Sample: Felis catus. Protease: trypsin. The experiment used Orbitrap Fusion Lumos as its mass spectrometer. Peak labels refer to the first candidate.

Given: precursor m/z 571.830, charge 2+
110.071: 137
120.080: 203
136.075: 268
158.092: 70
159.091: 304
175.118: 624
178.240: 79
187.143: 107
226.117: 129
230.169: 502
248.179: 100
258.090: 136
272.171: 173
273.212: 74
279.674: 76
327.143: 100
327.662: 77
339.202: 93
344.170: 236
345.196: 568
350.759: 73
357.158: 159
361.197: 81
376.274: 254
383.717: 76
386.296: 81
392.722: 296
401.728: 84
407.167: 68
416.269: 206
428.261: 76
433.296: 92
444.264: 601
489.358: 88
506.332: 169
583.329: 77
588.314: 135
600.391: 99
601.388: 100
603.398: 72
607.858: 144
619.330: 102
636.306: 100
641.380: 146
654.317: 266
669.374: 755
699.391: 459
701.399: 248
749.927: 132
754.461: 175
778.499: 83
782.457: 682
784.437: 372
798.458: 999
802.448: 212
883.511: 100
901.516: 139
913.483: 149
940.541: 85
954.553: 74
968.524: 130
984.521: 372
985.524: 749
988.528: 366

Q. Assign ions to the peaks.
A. y1 +R 175.118 | y2 +W 361.197 | y5 +PQL 699.391 | y6 +V 798.458 | b1 +[TMT6plex]-D 345.196 | b2 +V 444.264 | b4 +PQ 669.374 | b5 +L 782.457 | y1-17 158.092 | y2-17 344.170 | a2 416.269 | a4 641.380 | a5 754.461 | internal-PQ 226.117 | internal-PQL 339.202 | immonium W 159.091 | cleaved tag 230.169

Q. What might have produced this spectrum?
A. [TMT6plex]-DVPQLWR
Chance of being right: 95%

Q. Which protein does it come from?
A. Solute carrier family 26 member 1 (SLC26A1, A0ABI7VVQ9), residues 485 to 491.

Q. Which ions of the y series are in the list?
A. y1, y2, y5 and y6.